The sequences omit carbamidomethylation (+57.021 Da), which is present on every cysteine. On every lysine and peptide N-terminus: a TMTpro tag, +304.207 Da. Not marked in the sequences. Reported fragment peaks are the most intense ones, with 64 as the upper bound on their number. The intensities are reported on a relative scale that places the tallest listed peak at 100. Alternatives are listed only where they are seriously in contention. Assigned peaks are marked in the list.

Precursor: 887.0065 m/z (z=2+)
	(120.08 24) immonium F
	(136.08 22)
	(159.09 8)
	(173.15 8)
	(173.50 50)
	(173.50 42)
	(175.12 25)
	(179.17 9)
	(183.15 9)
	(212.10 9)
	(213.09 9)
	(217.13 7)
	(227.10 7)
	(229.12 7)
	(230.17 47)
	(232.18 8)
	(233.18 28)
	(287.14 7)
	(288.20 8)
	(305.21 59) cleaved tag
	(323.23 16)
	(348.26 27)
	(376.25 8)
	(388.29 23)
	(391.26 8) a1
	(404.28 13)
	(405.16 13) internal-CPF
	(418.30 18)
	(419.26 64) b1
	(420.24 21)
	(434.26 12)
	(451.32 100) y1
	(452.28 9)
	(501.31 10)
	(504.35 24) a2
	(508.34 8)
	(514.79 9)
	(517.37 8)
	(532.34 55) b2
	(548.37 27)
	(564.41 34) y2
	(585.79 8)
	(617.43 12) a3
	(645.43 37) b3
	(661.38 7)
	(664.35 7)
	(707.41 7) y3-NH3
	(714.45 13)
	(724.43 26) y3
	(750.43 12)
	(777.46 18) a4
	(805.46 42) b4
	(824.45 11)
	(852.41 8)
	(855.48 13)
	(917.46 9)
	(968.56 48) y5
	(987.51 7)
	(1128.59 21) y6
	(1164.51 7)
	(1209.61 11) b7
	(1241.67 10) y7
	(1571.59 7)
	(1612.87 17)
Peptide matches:
1. NLLCPFCLK	near certain
Chemical formula: C68[13C]14H135N15[15N]4O19S2; Precursor mass error: +0.6 ppm; Matched intensity: 49%; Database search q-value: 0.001; Observed mass: 1771.998 Da; Stretches of unproven order: P5-F6

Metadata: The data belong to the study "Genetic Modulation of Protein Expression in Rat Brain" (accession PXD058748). Origin (species): Rattus norvegicus. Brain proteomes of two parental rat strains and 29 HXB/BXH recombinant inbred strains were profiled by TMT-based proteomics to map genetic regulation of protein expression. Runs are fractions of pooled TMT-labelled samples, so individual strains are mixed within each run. Experimental condition: material: whole brain. Enzymatic digestion was performed using trypsin. Note that the data were acquired on Orbitrap Fusion with HCD fragmentation.